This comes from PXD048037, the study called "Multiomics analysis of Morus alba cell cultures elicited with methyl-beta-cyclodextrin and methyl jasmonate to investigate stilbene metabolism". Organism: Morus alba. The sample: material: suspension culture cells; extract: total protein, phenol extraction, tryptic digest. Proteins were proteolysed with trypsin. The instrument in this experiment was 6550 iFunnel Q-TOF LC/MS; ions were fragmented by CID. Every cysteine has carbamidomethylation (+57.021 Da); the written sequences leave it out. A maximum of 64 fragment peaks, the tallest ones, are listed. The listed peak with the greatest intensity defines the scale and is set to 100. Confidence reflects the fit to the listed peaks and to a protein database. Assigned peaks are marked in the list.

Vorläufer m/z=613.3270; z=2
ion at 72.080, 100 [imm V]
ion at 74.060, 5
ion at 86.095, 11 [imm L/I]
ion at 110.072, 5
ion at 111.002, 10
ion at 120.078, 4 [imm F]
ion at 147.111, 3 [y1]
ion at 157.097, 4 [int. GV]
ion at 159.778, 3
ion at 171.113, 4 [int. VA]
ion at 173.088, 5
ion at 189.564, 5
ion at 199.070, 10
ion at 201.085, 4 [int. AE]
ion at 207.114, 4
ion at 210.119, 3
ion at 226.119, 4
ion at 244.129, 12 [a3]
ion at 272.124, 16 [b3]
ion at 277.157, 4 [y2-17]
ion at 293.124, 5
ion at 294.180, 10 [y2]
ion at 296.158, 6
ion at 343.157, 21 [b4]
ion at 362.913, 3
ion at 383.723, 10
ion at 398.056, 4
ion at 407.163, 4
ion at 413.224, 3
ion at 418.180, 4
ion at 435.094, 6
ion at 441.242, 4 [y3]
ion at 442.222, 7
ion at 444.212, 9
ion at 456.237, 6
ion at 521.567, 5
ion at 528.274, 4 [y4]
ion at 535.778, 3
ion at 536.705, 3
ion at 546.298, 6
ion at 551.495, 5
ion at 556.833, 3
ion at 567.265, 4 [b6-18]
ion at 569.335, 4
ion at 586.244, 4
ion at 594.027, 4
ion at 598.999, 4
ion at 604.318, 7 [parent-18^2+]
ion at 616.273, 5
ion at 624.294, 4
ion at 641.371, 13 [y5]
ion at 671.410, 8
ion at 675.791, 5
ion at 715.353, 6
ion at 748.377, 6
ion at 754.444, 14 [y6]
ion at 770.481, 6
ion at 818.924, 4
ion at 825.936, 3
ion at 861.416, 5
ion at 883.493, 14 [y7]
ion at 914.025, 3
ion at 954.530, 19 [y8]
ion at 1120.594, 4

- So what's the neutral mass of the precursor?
  Subtract 1.00728 from the m/z and multiply the result by 2: 1224.639 Da.

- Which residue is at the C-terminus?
  Residue: lysine (K).

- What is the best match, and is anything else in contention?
    DGVAEIISFFK, probability 99%

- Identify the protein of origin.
  Deoxyuridine 5'-triphosphate nucleotidohydrolase (L484_021183, W9RT19, Morus notabilis), residues 27 to 37.

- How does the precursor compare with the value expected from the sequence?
  The calculated m/z equals 613.3268; accordingly, the error equals +0.3 ppm.

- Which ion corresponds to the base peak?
  m/z 72.080 = imm V; the immonium ion of valine.

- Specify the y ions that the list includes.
  y1, y2, y3, y4, y5, y6, y7 and y8.